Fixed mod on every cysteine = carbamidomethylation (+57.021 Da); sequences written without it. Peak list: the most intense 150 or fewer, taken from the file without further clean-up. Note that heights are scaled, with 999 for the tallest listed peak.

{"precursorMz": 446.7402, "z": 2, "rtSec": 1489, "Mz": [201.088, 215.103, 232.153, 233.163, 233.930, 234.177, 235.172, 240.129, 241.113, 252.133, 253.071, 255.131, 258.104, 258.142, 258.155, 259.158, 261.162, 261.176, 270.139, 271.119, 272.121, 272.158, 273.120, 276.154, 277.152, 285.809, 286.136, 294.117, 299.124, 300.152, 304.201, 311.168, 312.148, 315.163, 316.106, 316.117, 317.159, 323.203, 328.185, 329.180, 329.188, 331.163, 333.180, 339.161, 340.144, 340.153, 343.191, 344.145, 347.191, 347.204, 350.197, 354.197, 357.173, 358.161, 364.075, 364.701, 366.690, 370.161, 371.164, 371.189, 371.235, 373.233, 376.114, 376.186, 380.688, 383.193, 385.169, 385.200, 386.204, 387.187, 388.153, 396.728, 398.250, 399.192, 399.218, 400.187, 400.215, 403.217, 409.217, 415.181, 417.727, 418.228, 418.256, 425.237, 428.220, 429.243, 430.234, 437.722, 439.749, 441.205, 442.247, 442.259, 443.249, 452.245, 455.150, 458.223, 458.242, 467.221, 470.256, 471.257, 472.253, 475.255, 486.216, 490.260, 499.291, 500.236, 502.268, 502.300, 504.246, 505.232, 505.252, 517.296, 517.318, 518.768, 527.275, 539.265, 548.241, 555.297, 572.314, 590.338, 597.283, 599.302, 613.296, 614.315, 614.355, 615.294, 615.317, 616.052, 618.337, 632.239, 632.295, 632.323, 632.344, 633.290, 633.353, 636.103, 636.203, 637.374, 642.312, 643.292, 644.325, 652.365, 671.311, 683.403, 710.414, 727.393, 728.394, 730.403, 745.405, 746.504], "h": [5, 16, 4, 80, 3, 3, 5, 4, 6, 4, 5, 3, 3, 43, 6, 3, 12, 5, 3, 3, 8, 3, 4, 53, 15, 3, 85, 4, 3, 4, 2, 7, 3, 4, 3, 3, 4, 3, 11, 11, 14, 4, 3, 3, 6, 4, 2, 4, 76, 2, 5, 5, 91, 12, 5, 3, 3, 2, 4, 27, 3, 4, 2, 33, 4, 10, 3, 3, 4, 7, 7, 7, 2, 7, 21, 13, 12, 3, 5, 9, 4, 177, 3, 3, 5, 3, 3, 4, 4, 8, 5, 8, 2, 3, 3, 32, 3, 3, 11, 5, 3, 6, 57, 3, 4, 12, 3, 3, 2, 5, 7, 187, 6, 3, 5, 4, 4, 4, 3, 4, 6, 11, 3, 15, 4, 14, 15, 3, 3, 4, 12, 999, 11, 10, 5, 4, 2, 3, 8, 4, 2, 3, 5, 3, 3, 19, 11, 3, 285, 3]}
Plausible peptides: {"FIDVAAEK": "firm, 99%"}
PTMs: none; Elemental formula: C41H65N9O13; Matched intensity: 77%; Cleavages seen: 6 of 7; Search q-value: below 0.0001; From protein: Valine--tRNA ligase (valS, Q9A8N3); Location: 836-843; Neutral mass: 891.466 Da; Residues the ladder does not order: E7-K8
Fragment ions: 632.323 y6; 745.405 y7; 517.296 y5; 418.228 y4; 357.173 int. DVAA; 286.136 int. DVA; 233.163 a2; 347.191 y3; 276.154 y2; 258.142 y2-H2O; 376.186 b3; 371.189 int. VAAE; 727.393 y7-H2O; 215.103 int. DV; 614.315 y6-H2O; 615.294 y6-NH3; 400.215 y4-H2O; 261.162 b2; 329.180 y3-H2O; 728.394 y7-H2O iso1; 328.185 int. IDV; 272.121 int. AAE; 475.255 b4; 201.088 int. AE

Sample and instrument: The sample was taken from Caulobacter vibrioides NA1000. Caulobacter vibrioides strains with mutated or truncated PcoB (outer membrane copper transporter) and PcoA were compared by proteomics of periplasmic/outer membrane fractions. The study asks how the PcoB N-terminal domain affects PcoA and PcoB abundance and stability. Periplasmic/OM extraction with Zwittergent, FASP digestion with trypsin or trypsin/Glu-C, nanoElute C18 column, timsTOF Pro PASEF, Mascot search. The sample: strain: NA1000; medium: PYE. Protease used: trypsin. The instrument in this experiment was timsTOF Pro.